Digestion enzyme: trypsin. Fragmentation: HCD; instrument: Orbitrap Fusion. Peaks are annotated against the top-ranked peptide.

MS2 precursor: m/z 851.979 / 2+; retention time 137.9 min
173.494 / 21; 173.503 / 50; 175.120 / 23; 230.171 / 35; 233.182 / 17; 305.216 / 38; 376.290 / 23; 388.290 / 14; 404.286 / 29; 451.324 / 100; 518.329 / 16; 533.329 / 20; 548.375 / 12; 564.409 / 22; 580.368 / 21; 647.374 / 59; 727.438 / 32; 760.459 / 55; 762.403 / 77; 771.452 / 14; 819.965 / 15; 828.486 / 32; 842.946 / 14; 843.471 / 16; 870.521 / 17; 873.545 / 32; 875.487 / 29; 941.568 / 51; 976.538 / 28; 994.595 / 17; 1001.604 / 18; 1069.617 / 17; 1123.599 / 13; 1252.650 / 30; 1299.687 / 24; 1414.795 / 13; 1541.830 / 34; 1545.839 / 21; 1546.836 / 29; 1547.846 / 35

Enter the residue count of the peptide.
9 residues.

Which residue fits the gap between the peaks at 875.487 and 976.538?
The gap is 101.051, which matches threonine (T), residue mass 101.048.

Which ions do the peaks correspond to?
y1 +K(+304.21)	451.324
y2 +E	580.368
y3 +F	727.438
y4 +T	828.486
y5 +L	941.568
y8 +END	1299.687
b1 +(+304.21)-V	404.286
b2 +E	533.329
b3 +N	647.374
b4 +D	762.403
b5 +L	875.487
b6 +T	976.538
b7 +F	1123.599
b8 +E	1252.650
a1	376.290
p-NH3^2	843.471
intact tag	305.216

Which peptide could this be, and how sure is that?
  (+304.21)-VENDLTFEK(+304.21), probability 99%

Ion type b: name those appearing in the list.
b1, b2, b3, b4, b5, b6, b7 and b8.

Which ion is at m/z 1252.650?
The peak at m/z 1252.650 is assigned to b8, which represents the first 8 residues (VENDLTFE), charge 1+.

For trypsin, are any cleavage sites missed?
None present.